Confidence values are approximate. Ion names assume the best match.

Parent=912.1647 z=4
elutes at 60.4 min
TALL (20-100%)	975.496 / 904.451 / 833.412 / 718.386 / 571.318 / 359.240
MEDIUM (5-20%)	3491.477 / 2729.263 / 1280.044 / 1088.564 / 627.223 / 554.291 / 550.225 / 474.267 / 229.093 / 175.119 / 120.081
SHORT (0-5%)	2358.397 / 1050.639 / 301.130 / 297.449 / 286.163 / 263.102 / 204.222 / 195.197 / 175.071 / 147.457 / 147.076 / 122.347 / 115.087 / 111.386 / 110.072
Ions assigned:
y1 +R: 175.119
y3 +LA: 359.240
y4 +D: 474.267
y5 +P: 571.318
y5^2: 286.163
y6 +F: 718.386
y7 +D: 833.412
y8 +A: 904.451
y9 +A: 975.496
y10 +I: 1088.564
b2 +SS: 175.071
b5 +NNF: 550.225
y5-NH3: 554.291
a2: 147.076
NN internal: 229.093
DF internal: 263.102
YH internal: 301.130
imm. H: 110.072
imm. F: 120.081
Candidates, best first: {"SSNNFNYGAYHSLEAIYHEMDNIAADFPDLAR": "high, 90%"}
Mods: none | Elemental formula: C161H229N43O53S | Calculated mass: 3644.6267 Da | Precursor mass error: +0.8 ppm | Matched intensity: 89% | Backbone bonds with an ion: 11 of 31 | Precursor neutral mass: 3644.630 Da

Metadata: Sample: Homo sapiens. The protease used was trypsin. The fragments were produced by HCD.